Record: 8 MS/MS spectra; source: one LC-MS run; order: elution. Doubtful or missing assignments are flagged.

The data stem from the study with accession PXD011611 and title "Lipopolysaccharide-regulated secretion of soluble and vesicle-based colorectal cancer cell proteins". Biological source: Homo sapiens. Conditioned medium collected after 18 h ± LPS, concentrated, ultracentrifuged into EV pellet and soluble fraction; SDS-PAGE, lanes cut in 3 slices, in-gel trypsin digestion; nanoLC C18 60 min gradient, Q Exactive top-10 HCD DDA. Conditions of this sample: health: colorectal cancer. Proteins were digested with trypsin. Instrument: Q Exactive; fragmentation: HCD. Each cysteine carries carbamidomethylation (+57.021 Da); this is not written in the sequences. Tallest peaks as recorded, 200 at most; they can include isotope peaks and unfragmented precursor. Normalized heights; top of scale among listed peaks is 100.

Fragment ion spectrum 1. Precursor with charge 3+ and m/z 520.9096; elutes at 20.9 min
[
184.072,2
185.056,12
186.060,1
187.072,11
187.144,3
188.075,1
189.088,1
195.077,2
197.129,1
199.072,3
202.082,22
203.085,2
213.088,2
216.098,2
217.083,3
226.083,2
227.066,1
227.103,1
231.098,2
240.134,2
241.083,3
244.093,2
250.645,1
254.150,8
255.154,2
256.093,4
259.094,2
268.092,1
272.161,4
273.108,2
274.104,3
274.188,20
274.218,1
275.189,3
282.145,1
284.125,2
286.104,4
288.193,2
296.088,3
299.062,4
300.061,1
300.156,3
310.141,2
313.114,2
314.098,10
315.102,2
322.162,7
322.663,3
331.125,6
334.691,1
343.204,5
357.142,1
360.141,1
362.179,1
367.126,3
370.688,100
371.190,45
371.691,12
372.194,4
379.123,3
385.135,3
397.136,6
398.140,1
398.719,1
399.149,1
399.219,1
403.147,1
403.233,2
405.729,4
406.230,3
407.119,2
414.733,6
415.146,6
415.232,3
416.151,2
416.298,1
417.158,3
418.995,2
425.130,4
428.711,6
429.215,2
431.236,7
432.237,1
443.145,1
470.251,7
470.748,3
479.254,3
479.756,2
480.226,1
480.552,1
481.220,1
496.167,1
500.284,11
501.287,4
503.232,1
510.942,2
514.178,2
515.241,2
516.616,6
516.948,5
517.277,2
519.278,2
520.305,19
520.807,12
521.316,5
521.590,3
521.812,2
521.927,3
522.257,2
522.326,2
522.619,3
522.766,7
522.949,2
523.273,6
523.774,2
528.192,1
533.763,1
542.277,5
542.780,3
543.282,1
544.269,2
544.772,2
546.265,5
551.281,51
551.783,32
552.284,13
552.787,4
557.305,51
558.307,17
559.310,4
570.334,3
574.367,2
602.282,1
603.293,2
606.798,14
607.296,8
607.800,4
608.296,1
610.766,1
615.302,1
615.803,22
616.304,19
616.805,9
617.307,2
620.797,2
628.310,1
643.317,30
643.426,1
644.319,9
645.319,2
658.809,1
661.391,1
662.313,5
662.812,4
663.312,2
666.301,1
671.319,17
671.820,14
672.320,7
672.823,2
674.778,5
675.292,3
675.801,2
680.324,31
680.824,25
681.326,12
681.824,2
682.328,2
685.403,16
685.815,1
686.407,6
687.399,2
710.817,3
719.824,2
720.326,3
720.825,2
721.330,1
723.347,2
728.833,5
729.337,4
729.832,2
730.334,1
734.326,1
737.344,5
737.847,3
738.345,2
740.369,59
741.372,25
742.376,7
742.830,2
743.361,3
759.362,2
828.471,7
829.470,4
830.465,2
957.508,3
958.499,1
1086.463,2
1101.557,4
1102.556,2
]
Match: SNEEGSEE[+14.0157]KGPEVR
Conf.: highly likely, 90%
Share of listed intensity explained: 52%
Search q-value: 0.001
Species: Homo sapiens
Matched peaks:
184.072,b2-H2O+
185.056,b2-NH3+
186.060,b2-NH3+ M+1
187.072,internal-EG
188.075,internal-EG M+1
189.088,internal-SE-CO
199.072,internal-SE-H2O
202.082,b2+
203.085,b2+ M+1
216.098,internal-NE-CO
217.083,internal-SE
226.083,internal-NE-H2O
227.103,internal-PE
231.098,internal-EE-CO
241.083,internal-EE-H2O
244.093,internal-NE
250.645,y4++
254.150,internal-E[+14.0157]K-H2O
255.154,internal-E[+14.0157]K-H2O M+1
256.093,internal-EGS-H2O
259.094,internal-EE
272.161,internal-E[+14.0157]K
273.108,internal-EE[+14.0157]
274.104,internal-EGS
274.188,y2+
275.189,y2+ M+1
284.125,internal-GPE
313.114,b3-H2O+
314.098,b3-NH3+
315.102,b3-NH3+ M+1
331.125,b3+
334.691,y6-NH3++
343.204,y6++
360.141,internal-SEE[+14.0157]
403.147,internal-EEGS
403.233,y3+
405.729,y7-H2O++
406.230,y7-H2O++ M+1
414.733,y7++
415.232,y7++ M+1
443.145,b4-NH3+
470.251,y8-H2O++
479.254,y8++
479.756,y8++ M+1
500.284,y4+
501.287,y4+ M+1
522.766,y9++
542.277,y10-H2O++
542.780,y10-H2O++ M+1
543.282,y10-H2O++ M+2
551.281,y10++
551.783,y10++ M+1
552.284,y10++ M+2
552.787,y10++ M+3
557.305,y5+
558.307,y5+ M+1
559.310,y5+ M+2
606.798,y11-H2O++
607.296,y11-H2O++ M+1
607.800,y11-H2O++ M+2
608.296,y11-H2O++ M+3
615.803,y11++
616.304,y11++ M+1
616.805,y11++ M+2
617.307,y11++ M+3
671.319,y12-H2O++
671.820,y12-H2O++ M+1
672.320,y12-H2O++ M+2
672.823,y12-H2O++ M+3
680.324,y12++
680.824,y12++ M+1
681.326,y12++ M+2
681.824,y12++ M+3
685.403,y6+
686.407,y6+ M+1
728.833,y13-NH3++
729.337,y13-NH3++ M+1
737.344,y13++
737.847,y13++ M+1
738.345,y13++ M+2
957.508,y8+
1101.557,y10+
1102.556,y10+ M+1

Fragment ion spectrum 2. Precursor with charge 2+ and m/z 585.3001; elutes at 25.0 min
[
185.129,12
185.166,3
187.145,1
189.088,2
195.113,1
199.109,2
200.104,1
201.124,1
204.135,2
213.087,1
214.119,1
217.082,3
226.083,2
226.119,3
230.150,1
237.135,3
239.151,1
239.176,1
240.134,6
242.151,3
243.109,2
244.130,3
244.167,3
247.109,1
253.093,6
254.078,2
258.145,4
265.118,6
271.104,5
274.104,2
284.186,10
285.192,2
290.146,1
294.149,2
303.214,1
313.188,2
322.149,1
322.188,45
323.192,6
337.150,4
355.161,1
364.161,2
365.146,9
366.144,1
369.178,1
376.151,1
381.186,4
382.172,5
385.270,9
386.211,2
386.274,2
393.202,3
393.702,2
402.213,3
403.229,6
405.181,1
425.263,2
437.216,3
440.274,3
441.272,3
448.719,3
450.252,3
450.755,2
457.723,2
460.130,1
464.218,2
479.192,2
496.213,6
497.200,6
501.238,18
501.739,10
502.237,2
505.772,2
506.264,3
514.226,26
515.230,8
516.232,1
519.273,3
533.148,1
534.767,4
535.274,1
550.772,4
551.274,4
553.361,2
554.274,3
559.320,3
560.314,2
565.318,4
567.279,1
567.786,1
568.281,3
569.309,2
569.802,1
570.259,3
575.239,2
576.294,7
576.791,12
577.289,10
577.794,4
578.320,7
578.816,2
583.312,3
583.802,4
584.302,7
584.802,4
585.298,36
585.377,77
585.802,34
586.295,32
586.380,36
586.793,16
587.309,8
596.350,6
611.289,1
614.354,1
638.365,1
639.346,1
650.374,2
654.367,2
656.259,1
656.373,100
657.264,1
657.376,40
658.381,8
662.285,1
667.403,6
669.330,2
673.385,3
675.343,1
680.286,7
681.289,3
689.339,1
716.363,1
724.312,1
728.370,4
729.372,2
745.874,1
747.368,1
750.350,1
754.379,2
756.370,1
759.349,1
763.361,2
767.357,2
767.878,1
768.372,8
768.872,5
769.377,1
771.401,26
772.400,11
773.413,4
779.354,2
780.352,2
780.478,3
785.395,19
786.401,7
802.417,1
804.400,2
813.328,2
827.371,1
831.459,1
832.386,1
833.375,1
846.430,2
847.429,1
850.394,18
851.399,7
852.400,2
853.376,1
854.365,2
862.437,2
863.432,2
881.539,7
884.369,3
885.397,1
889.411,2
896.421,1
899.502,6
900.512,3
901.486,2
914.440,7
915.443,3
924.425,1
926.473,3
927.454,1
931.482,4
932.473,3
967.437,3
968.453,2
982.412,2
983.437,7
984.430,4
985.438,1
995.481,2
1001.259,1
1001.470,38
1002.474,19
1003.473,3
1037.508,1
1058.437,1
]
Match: [+27.9949]-NQKDPGVLDR
Conf.: more likely than not, 70%
Matched peaks:
243.109,a2+
253.093,b2-H2O+
254.078,b2-NH3+
271.104,b2+
290.146,y2+
369.178,internal-DPGV
381.186,b3-H2O+
382.172,b3-NH3+
403.229,y3+
450.252,y8++
450.755,y8++ M+1
496.213,b4-H2O+
497.200,b4-NH3+
505.772,y9-NH3++
514.226,b4+
515.230,b4+ M+1
516.232,b4+ M+2
559.320,y5+
576.294,precursor-H2O++
576.791,precursor-NH3++
577.289,precursor-NH3++ M+1
577.794,precursor-NH3++ M+2
585.298,precursor++
585.802,precursor++ M+1
638.365,y6-H2O+
639.346,y6-NH3+
656.373,y6+
657.376,y6+ M+1
658.381,y6+ M+2
750.350,b7-NH3+
754.379,y7-NH3+
771.401,y7+
772.400,y7+ M+1
862.437,b8-H2O+
863.432,b8-NH3+
899.502,y8+
900.512,y8+ M+1
995.481,b9+

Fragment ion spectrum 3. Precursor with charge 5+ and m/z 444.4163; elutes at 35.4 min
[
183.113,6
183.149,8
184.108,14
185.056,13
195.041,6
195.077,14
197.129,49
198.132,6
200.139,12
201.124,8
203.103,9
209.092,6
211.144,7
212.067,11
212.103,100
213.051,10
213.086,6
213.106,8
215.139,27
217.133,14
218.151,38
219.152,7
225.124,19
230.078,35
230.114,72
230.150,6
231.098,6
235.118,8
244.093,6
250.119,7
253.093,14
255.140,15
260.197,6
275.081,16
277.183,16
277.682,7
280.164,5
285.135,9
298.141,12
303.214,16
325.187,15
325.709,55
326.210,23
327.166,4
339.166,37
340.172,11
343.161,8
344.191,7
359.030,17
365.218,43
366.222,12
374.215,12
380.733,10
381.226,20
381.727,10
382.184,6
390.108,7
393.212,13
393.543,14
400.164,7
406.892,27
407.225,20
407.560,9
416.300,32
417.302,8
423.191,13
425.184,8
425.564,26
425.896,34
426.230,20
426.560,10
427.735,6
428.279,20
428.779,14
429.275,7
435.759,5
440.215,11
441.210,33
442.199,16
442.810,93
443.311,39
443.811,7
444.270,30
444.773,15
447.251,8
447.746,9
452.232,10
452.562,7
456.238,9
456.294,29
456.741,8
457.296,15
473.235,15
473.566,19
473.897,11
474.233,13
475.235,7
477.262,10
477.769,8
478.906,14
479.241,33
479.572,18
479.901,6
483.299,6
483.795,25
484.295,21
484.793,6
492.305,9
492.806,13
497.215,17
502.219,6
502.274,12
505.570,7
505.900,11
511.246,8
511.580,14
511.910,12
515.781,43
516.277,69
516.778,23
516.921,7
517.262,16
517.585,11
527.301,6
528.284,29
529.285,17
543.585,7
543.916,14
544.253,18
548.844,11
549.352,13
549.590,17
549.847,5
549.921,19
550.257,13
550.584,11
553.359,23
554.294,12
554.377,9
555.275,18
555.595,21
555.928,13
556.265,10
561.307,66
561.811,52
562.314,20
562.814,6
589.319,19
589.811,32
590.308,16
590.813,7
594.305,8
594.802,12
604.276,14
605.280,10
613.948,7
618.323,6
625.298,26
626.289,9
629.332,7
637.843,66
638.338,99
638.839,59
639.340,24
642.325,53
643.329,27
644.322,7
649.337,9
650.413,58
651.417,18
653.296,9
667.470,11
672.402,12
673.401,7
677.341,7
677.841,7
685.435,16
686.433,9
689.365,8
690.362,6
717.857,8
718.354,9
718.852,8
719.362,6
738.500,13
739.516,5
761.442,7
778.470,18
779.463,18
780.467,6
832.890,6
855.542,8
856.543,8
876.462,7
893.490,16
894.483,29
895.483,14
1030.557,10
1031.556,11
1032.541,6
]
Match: TQPNLDNCPFHDQ[+0.9840]PHLKR
Conf.: highly likely, 90%
Share of listed intensity explained: 35%
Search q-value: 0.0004
Species: Homo sapiens
Matched peaks:
200.139,y3-NH3++
212.103,b2-H2O+
213.086,b2-NH3+
213.106,b2-H2O+ M+1
230.114,b2+
277.183,y4++
277.682,y4++ M+1
303.214,y2+
325.187,internal-PNL
325.709,y5++
326.210,y5++ M+1
327.166,b3+
343.161,internal-NLD
390.108,internal-DNC
393.543,y9+++
400.164,internal-FHD
416.300,y3+
417.302,y3+ M+1
425.896,y10+++
426.230,y10+++ M+1
440.215,internal-PNLD
441.210,b4+
447.746,y7++
479.241,y11+++
479.572,y11+++ M+1
497.215,internal-PFHD
516.277,y8++
516.778,y8++ M+1
517.262,y12+++
553.359,y4+
554.294,b5+
555.595,y13+++
555.928,y13+++ M+1
556.265,y13+++ M+2
589.811,y9++
590.308,y9++ M+1
590.813,y9++ M+2
629.332,y10-H2O++
638.338,y10++
638.839,y10++ M+1
639.340,y10++ M+2
650.413,y5+
651.417,y5+ M+1
718.354,y11++
718.852,y11++ M+1
779.463,y6+
780.467,y6+ M+1
832.890,y13++
876.462,y7-H2O+
894.483,y7+
895.483,y7+ M+1
1031.556,y8+

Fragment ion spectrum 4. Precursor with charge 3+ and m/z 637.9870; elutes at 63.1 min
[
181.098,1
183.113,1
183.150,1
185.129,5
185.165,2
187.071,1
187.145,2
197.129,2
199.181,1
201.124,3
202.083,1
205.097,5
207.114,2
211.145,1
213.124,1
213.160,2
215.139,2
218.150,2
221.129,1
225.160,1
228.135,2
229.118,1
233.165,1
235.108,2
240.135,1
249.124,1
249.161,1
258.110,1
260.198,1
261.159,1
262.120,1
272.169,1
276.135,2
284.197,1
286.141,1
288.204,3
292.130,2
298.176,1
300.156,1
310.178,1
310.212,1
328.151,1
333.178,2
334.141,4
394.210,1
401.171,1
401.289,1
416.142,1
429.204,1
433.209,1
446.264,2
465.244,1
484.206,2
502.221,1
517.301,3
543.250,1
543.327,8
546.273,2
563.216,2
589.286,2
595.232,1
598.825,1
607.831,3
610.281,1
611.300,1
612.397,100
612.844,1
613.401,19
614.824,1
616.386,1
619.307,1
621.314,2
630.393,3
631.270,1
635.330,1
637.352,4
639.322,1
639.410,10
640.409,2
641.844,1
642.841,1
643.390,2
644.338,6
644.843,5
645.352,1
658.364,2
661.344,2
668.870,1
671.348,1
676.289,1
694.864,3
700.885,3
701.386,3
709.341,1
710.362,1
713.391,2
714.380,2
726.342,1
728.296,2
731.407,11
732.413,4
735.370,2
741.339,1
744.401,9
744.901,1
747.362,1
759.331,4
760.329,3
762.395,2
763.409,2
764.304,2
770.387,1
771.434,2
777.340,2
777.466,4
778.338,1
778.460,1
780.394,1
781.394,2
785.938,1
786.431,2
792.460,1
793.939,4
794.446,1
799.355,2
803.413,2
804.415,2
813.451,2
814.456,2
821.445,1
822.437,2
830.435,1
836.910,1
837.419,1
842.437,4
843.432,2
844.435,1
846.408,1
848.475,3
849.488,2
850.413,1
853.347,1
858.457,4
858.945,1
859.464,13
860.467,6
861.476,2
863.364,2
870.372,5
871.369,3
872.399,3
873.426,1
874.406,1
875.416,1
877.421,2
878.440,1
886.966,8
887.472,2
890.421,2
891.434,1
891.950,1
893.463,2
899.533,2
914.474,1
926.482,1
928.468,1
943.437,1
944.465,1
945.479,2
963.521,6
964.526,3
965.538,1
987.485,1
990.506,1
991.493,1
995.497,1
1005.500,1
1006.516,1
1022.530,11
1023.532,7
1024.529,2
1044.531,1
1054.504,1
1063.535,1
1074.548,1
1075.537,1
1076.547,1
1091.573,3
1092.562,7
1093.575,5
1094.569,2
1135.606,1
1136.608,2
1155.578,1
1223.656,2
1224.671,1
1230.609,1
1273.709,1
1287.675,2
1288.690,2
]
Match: FQDGDLTLYQS[+27.9949]NTILR
Conf.: about even, 55%
Next best: FQDGDLTLYQSNT[+27.9949]ILR (less likely, 30%)
The doubt is over which residue is modified.
Species: Homo sapiens
Matched peaks (top candidate):
276.135,b2+
288.204,y2+
401.289,y3+
563.216,b5+
616.386,y5+
676.289,b6+
713.391,y6-H2O+
714.380,y6-NH3+
731.407,y6+
732.413,y6+ M+1
759.331,b7-H2O+
760.329,b7-H2O+ M+1
777.340,b7+
778.338,b7+ M+1
842.437,y7-NH3+
859.464,y7+
860.467,y7+ M+1
861.476,y7+ M+2
890.421,b8+
1005.500,y8-NH3+
1022.530,y8+
1023.532,y8+ M+1
1024.529,y8+ M+2
1135.606,y9+

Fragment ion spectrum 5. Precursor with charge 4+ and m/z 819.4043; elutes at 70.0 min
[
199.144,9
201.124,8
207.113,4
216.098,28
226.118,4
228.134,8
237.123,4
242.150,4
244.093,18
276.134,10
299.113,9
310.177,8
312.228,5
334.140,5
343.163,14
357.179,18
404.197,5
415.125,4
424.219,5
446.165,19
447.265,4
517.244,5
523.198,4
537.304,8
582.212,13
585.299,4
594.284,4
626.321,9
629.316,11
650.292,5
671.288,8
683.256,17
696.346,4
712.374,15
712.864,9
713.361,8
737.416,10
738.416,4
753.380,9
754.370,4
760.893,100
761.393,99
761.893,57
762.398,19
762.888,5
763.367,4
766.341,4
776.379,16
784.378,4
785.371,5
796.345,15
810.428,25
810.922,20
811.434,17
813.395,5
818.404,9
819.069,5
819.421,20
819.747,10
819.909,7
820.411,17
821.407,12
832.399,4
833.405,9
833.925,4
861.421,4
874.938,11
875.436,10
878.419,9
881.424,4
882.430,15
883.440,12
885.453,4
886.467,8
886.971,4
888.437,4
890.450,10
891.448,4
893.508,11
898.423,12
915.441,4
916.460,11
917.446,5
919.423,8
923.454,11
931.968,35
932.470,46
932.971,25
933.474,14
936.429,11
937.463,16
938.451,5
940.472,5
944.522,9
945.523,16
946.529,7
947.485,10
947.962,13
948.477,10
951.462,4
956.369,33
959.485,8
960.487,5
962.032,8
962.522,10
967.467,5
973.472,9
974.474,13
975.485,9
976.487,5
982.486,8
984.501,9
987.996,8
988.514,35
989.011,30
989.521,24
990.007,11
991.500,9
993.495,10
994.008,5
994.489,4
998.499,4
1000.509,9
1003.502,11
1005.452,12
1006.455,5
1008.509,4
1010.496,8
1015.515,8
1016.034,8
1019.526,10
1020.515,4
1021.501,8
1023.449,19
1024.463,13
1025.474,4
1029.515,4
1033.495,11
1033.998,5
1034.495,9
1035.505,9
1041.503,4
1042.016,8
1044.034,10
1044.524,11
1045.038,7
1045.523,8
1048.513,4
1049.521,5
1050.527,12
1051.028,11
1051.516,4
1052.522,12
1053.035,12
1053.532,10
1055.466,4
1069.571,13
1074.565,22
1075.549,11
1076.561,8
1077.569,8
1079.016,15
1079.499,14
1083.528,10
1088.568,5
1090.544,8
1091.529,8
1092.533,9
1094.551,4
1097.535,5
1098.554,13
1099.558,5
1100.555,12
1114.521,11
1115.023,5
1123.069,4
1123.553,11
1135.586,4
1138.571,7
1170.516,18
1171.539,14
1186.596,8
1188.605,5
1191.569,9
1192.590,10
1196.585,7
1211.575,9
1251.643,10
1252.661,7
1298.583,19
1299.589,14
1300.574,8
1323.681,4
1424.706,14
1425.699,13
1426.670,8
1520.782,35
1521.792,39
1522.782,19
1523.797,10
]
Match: LKEEEFCSFQINEVPW[+15.9949]EDKISILNYK
Conf.: less likely, 35%
Matched peaks:
310.177,y2+
424.219,y3+
537.304,y4+
629.316,b5+
712.864,y11++
713.361,y11++ M+1
737.416,y6+
738.416,y6+ M+1
763.367,b12++
776.379,b6+
932.470,y15++
932.971,y15++ M+1
933.474,y15++ M+2
936.429,b7+
1005.452,b8-H2O+
1006.455,b8-H2O+ M+1
1023.449,b8+
1044.034,y17-H2O++
1170.516,b9+
1298.583,b10+
1299.589,b10+ M+1
1521.792,y12+

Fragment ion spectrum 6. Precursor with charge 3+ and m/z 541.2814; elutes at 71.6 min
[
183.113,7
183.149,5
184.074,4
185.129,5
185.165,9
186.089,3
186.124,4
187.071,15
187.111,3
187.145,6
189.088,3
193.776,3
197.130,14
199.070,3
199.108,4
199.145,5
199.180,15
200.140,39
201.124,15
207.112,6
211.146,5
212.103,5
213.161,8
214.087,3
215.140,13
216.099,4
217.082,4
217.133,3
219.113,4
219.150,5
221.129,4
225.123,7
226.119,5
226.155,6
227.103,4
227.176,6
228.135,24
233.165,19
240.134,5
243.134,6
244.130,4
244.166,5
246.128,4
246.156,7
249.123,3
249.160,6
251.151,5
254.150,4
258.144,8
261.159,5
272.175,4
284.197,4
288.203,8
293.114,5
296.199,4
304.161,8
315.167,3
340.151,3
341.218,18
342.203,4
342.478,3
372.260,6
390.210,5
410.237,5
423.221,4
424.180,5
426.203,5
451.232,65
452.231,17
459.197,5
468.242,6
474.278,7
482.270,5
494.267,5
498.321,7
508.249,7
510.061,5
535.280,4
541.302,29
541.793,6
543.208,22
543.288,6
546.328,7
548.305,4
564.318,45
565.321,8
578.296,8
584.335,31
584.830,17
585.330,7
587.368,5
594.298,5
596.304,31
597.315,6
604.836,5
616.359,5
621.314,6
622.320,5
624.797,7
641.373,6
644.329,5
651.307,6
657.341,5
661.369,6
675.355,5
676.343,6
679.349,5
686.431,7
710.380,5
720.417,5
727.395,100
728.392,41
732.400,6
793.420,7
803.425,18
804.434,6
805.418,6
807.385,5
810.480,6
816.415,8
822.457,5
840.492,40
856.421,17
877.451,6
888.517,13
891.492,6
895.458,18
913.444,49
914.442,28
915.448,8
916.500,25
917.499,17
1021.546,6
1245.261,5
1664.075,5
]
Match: LGGPE[+14.0157]AGLGEYLFER
Conf.: highly likely, 85%
Share of listed intensity explained: 29%
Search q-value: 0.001
Species: Homo sapiens
Matched peaks:
200.140,a3+
212.103,internal-GGP
226.119,y3++
228.135,b3+
304.161,y2+
451.232,y3+
452.231,y3+ M+1
468.242,b5+
535.280,precursor-H2O+++
564.318,y4+
565.321,y4+ M+1
578.296,b7-H2O+
596.304,b7+
856.421,y6+
877.451,b10-H2O+
895.458,b10+
913.444,y7+
914.442,y7+ M+1
915.448,y7+ M+2

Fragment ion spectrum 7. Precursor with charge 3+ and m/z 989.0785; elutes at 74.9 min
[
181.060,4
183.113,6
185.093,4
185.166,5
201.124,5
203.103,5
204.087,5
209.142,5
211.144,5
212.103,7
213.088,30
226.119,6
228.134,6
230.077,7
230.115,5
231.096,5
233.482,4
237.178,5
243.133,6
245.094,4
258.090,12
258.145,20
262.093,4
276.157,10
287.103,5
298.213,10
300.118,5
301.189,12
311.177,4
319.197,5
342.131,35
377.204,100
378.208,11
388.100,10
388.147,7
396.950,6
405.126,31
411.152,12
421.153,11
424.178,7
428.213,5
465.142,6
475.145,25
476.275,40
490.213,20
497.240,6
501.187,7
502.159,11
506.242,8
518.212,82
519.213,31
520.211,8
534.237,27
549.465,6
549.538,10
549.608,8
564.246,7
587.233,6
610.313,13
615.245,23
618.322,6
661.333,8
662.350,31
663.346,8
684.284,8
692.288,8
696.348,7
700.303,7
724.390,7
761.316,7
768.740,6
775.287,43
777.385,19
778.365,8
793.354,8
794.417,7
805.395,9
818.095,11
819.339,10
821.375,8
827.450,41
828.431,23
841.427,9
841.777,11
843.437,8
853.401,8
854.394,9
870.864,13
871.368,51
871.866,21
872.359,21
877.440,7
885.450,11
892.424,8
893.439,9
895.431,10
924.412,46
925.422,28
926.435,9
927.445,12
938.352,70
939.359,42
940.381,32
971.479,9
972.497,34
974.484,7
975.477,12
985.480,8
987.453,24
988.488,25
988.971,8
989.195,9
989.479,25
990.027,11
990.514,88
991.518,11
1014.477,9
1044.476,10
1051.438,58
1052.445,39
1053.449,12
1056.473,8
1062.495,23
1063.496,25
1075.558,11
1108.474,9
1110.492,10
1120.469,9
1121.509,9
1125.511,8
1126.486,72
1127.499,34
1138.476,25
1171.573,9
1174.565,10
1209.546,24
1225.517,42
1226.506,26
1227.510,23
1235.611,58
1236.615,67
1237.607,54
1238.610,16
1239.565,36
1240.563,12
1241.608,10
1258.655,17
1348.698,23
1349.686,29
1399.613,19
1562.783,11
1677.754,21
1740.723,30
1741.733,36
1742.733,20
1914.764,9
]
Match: CPM[+15.9949]IPCYISSPDECLW[+31.9898]MDWVTEK
Conf.: about even, 50%
Next best: CPM[+15.9949]IPCYISSPDECLWM[+31.9898]DWVTEK (about even, 40%)
The doubt is over which residue is modified.
Species: Homo sapiens
Matched peaks (top candidate):
258.090,b2+
258.145,y2-H2O+
276.157,y2+
300.118,internal-SPD
342.131,internal-PDE
377.204,y3+
378.208,y3+ M+1
405.126,b3+
421.153,internal-PCY
465.142,internal-W[+31.9898]MD
476.275,y4+
490.213,a4+
502.159,internal-PDEC
518.212,b4+
519.213,b4+ M+1
534.237,internal-IPCY
615.245,internal-PDECL
662.350,y5+
700.303,y10++
775.287,b6+
777.385,y6+
870.864,y13++
938.352,b7+
939.359,b7+ M+1
1051.438,b8+
1052.445,b8+ M+1
1053.449,b8+ M+2
1108.474,y8-H2O+
1120.469,b9-H2O+
1126.486,y8+
1127.499,y8+ M+1
1138.476,b9+
1225.517,b10+
1239.565,y9+
1240.563,y9+ M+1
1399.613,y10+
1740.723,y13+
1741.733,y13+ M+1
1742.733,y13+ M+2
1914.764,y15+

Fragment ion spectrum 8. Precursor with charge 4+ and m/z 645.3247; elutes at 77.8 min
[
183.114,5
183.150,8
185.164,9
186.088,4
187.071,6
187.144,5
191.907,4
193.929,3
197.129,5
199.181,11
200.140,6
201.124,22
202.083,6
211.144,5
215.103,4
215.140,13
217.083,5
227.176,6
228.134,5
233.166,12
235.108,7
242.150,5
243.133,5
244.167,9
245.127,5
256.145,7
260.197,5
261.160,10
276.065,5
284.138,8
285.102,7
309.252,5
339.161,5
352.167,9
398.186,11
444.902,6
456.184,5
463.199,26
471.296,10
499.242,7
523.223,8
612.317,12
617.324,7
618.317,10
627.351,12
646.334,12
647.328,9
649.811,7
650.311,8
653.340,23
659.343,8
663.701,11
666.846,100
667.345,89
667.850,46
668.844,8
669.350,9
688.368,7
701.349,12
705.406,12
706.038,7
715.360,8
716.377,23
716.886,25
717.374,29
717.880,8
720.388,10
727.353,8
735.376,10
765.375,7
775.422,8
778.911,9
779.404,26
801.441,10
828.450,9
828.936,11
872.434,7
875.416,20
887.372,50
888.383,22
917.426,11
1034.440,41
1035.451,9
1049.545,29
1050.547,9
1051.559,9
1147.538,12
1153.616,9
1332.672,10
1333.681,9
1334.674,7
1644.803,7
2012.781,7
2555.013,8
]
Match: M[+15.9949]HITLCDFIVPWDTLS[+27.9949]TTQKK
Conf.: about even, 40%
Next best: M[+15.9949]HITLCDFIVPWDTLST[+27.9949]TQKK (less likely, 20%); M[+15.9949]HITLCDFIVPWDTLSTT[+27.9949]QKK (less likely, 20%)
The doubt is over which residue is modified.
Species: Homo sapiens
Matched peaks (top candidate):
285.102,b2+
398.186,b3+
444.902,y11+++
499.242,b4+
612.317,b5+
618.317,y10++
666.846,y11++
667.345,y11++ M+1
667.850,y11++ M+2
716.377,y12++
716.886,y12++ M+1
720.388,y6+
765.375,b12++
887.372,b7+
888.383,b7+ M+1
1034.440,b8+
1035.451,b8+ M+1
1049.545,y9+
1050.547,y9+ M+1
1051.559,y9+ M+2
1147.538,b9+
1332.672,y11+
1333.681,y11+ M+1
1334.674,y11+ M+2